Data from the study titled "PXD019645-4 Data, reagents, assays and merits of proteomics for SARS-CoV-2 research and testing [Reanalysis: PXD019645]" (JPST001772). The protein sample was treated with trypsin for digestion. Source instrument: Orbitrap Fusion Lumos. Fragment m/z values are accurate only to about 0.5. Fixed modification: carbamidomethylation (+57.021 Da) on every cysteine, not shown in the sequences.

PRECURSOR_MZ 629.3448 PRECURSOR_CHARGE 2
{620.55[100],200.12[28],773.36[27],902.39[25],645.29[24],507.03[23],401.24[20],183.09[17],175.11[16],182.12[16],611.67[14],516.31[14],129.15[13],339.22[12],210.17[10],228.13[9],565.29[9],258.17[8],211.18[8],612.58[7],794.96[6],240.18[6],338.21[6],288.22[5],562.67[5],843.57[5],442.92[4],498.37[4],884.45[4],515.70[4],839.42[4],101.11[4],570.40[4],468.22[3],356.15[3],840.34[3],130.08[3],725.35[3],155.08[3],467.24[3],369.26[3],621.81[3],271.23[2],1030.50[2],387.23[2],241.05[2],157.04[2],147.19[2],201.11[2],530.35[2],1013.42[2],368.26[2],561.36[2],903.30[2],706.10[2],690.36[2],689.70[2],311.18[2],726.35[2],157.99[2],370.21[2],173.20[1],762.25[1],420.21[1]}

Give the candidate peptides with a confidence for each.
QVQEKEDLLR, confident, 99%

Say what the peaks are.
a1 101.11, y1-H2O 157.04, y1 175.11, a2 200.12, b2-H2O 210.17, b2 228.13, y2-NH3 271.23, y2 288.22, b3-H2O 338.21, b3-NH3 339.22, b3 356.15, y6++ 387.23, y3 401.24, b4-H2O 467.24, b4-NH3 468.22, y4-H2O 498.37, y4 516.31, y9++ 565.29, p-H2O++ 620.55, y5 645.29, b6-NH3 725.35, b6-NH3 isotope 726.35, y6 773.36, b7-H2O 839.42, y7-H2O 884.45, y7 902.39, y7 isotope 903.30, y8-NH3 1013.42, y8 1030.50

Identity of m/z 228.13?
m/z 228.13 is b2: the first 2 residues (QV), charge 1+.